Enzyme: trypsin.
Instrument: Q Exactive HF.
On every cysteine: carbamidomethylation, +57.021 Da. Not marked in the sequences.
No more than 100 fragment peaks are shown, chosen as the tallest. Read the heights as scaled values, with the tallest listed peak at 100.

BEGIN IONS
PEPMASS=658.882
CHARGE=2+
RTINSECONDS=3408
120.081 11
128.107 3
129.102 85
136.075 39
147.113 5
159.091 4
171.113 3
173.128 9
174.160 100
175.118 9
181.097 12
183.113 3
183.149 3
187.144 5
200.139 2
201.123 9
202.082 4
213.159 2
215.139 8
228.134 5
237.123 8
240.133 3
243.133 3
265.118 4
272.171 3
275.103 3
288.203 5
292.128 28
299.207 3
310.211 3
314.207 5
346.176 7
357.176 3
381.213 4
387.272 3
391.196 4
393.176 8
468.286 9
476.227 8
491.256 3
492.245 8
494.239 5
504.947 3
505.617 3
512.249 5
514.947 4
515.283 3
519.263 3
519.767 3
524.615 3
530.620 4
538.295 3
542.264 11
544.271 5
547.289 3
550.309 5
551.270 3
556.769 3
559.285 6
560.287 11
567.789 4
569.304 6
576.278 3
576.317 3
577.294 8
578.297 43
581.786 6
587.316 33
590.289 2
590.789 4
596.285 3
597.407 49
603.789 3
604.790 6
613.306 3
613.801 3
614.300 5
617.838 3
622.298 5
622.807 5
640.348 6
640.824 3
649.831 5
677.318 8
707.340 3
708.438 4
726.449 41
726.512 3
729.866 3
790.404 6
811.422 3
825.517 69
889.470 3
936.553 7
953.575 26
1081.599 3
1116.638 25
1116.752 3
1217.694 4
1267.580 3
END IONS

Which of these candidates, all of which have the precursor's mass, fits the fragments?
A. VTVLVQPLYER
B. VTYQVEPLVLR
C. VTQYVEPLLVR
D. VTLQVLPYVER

Answer: B
Matched b and y ions: 4 for A, 12 for B, 10 for C and 5 for D.

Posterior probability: 0.99
Peak identities: 175.118 -> y(1) | 288.203 -> y(2) | 387.272 -> y(3) | 597.407 -> y(5) | 299.207 -> y(5)++ | 726.449 -> y(6) | 825.517 -> y(7) | 953.575 -> y(8) | 1116.638 -> y(9) | 1217.694 -> y(10) | 201.123 -> b(2) | 492.245 -> b(4) | 708.438 -> y(6)-H2O | 936.553 -> y(8)-NH3 | 468.286 -> y(8)-H2O++ | 550.309 -> y(9)-NH3++ | 183.113 -> b(2)-H2O | 346.176 -> b(3)-H2O | 173.128 -> a(2) | 310.211 -> PLV internal | 357.176 -> QVE internal | 391.196 -> YQV internal | 393.176 -> TYQ internal | 136.075 -> Imm-Y